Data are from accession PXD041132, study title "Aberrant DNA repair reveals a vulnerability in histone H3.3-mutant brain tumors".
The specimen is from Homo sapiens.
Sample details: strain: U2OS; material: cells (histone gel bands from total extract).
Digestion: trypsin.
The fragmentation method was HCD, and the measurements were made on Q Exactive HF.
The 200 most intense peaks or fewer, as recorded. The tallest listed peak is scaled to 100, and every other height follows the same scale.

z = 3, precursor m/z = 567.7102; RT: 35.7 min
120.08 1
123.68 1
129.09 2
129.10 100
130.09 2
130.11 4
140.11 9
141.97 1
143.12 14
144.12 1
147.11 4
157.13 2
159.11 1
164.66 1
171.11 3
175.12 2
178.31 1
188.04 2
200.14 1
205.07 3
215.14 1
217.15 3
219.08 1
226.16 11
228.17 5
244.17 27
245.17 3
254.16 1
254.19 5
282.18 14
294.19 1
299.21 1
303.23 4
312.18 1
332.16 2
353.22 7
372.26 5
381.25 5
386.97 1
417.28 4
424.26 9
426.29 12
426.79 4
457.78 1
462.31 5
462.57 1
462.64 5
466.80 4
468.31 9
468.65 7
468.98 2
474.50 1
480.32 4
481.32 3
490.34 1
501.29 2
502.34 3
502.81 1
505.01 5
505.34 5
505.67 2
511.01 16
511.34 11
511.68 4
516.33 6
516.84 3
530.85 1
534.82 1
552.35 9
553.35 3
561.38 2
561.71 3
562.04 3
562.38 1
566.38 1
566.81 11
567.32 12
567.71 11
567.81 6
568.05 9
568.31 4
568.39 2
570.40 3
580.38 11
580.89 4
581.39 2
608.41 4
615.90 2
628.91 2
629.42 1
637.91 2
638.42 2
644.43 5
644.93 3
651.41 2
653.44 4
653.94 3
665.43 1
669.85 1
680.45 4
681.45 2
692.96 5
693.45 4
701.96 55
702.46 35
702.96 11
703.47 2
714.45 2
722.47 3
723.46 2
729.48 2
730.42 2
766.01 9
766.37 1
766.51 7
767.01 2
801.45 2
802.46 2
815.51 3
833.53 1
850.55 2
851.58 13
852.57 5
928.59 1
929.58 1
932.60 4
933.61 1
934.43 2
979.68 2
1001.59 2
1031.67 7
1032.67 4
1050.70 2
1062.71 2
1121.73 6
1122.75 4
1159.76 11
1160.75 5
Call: AVKPK(prop)AAKPK(prop)VVKPK
Confidence in the match: 90%
Mods: propionylation on K5 and propionylation on K10
Monoisotopic mass: 1700.1076 Da
Intensity explained: 68%
Backbone bonds with an ion: 12 of 14
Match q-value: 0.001
From protein: Histone H1.2 (H1-2, P16403)
Position in protein: 192-206
Assigned peaks:
- y1, 147.11
- y2, 244.17
- y3, 372.26
- y5, 570.40
- y7, 851.58
- y7++, 426.29
- y8, 979.68
- y8++, 490.34
- y9, 1050.70
- y10, 1121.73
- y10++, 561.38
- y11++, 653.44
- y12++, 701.96
- y12+++, 468.31
- y13++, 766.01
- y13+++, 511.01
- b2, 171.11
- b3, 299.21
- b5, 580.38
- b6, 651.41
- b7, 722.47
- b8, 850.55
- b11++, 615.90
- b12++, 665.43
- b13++, 729.48
- y1-H2O, 129.10
- y1-NH3, 130.09
- y2-H2O, 226.16
- b3-NH3, 282.18
- b7-NH3++, 353.22
- b8-NH3, 833.53
- a2, 143.12
- prec-H2O+++, 561.71
- prec+++, 567.71
- internal PK(prop)V, 381.25
- internal PK(prop)AA, 424.26
- internal PK(prop)VV, 480.32
- internal KPK(prop)A, 481.32
- internal PK(prop)AAK, 552.35
- internal PK(prop)VVK, 608.41
- y1-H2O M+1, 130.11
- a2 M+1, 144.12
- y2 M+1, 245.17
- y7++ M+1, 426.79
- y12+++ M+1, 468.65
- y12+++ M+2, 468.98
- y13+++ M+1, 511.34
- y13+++ M+2, 511.68
- internal PK(prop)AAK M+1, 553.35
- prec-H2O+++ M+1, 562.04
- prec-H2O+++ M+2, 562.38
- prec+++ M+1, 568.05
- b5 M+1, 581.39
- y11++ M+1, 653.94
- y12++ M+1, 702.46
- y12++ M+2, 702.96
- y12++ M+3, 703.47
- y13++ M+1, 766.51
- y13++ M+2, 767.01